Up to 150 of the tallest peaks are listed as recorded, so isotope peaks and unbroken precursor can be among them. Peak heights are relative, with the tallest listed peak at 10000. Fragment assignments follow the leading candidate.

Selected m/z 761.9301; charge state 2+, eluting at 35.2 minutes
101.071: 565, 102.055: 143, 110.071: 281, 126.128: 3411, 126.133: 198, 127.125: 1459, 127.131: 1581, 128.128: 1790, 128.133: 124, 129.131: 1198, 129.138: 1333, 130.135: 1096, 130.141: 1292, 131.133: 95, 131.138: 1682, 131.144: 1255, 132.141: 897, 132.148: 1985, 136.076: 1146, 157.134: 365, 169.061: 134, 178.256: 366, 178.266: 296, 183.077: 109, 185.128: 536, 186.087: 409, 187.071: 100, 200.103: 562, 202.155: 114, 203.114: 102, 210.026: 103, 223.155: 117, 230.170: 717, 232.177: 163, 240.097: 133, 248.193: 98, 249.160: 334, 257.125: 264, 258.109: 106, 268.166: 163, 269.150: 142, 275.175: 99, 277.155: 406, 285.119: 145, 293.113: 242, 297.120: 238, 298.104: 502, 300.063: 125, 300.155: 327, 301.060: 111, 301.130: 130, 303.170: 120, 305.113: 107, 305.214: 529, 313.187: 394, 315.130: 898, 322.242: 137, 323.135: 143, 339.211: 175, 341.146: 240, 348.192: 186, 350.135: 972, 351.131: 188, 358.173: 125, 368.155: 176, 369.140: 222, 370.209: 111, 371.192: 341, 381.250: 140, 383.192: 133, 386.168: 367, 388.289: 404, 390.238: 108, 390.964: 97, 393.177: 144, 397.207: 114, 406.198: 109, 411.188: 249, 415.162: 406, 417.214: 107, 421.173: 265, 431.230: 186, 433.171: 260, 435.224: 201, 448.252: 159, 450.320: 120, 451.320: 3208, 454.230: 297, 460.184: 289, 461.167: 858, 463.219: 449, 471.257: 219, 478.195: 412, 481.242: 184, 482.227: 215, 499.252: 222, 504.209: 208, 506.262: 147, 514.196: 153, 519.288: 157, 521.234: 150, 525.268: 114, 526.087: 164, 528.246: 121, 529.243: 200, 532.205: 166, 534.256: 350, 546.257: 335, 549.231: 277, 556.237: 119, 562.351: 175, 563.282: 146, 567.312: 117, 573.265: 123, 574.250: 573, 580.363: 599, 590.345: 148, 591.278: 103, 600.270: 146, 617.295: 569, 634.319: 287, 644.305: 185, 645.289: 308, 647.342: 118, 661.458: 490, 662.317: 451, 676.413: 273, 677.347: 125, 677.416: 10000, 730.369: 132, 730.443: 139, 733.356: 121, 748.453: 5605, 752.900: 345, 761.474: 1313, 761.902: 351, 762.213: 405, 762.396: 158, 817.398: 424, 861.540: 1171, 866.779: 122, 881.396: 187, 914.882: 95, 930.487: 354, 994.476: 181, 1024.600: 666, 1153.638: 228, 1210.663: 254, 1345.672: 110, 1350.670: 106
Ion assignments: [(451.32, "y1 +K(tmtpro)"), (580.36, "y2 +E"), (677.42, "y3 +P"), (748.45, "y4 +A"), (861.54, "y5 +I"), (1024.60, "y6 +Y"), (1153.64, "y7 +E"), (1210.66, "y8 +G"), (185.13, "b2 +LA"), (313.19, "b3 +Q"), (370.21, "b4 +G"), (499.25, "b5 +E"), (662.32, "b6 +Y"), (562.35, "y2-H2O"), (730.44, "y4-H2O"), (481.24, "b5-H2O"), (482.23, "b5-NH3"), (644.31, "b6-H2O"), (645.29, "b6-NH3"), (157.13, "a2"), (471.26, "a5"), (634.32, "a6"), (169.06, "internal GE-H2O"), (186.09, "internal QG"), (187.07, "internal GE"), (200.10, "internal AQ"), (249.16, "internal YI-CO"), (257.13, "internal AQG"), (277.16, "internal YI"), (293.11, "internal EY"), (297.12, "internal QGE-H2O"), (315.13, "internal QGE"), (348.19, "internal YIA"), (350.14, "internal GEY"), (386.17, "internal AQGE"), (406.20, "internal EYI"), (463.22, "internal GEYI"), (478.20, "internal QGEY"), (101.07, "immonium Q"), (102.06, "immonium E"), (136.08, "immonium Y"), (305.21, "tag ion"), (126.13, "tag reporter"), (126.13, "tag reporter"), (127.13, "tag reporter"), (127.13, "tag reporter"), (128.13, "tag reporter"), (128.13, "tag reporter"), (129.13, "tag reporter"), (129.14, "tag reporter"), (130.14, "tag reporter"), (130.14, "tag reporter"), (131.13, "tag reporter"), (131.14, "tag reporter"), (131.14, "tag reporter"), (132.14, "tag reporter"), (132.15, "tag reporter")]
Leading candidate: LAQGEYIAPEK(tmtpro), probability 0.99
Modified residues: a TMTpro tag on K11 | Chemical formula: C63[13C]7H112N14[15N]2O21 | Calculated mass: 1521.8363 Da | Intensity explained: 72% | Cleavages seen: 9 of 10 | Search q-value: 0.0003 | Measured neutral mass: 1521.846 Da

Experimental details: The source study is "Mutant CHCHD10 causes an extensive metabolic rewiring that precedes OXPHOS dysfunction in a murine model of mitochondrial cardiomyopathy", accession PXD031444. Sample: Mus musculus. Sample details: material: heart. The protein sample was treated with trypsin for digestion. Spectra were recorded on Orbitrap Fusion Lumos using HCD fragmentation.